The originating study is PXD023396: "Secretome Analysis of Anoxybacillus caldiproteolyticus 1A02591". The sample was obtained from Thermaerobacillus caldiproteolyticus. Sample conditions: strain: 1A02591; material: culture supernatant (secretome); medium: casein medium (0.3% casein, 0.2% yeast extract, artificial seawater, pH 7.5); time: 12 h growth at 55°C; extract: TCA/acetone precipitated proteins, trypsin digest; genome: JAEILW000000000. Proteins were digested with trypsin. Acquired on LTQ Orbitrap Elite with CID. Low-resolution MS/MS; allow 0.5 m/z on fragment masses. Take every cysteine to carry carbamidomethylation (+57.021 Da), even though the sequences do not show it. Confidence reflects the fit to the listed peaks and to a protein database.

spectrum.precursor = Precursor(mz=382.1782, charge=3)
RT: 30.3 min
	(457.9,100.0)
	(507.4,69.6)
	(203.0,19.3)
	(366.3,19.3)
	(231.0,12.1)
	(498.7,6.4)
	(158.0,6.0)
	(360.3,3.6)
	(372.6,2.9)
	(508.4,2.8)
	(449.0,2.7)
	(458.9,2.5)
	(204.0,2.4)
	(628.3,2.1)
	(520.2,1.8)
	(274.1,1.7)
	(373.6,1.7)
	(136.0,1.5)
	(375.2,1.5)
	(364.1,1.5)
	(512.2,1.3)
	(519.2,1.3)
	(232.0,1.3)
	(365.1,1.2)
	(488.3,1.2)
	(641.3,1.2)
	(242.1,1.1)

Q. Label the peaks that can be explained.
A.
mz,ion
203.0,a2
231.0,b2
457.9,y7^2
507.4,y8^2

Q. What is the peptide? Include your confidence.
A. MVSWEHNNK
Assignment confidence: near certain
Lower-ranked matches: -

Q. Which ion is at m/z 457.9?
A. m/z 457.9 is labelled y7^2, which refers to the last 7 residues (SWEHNNK), charge 2+.

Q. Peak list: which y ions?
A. y7 and y8.

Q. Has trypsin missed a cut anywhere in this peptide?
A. None.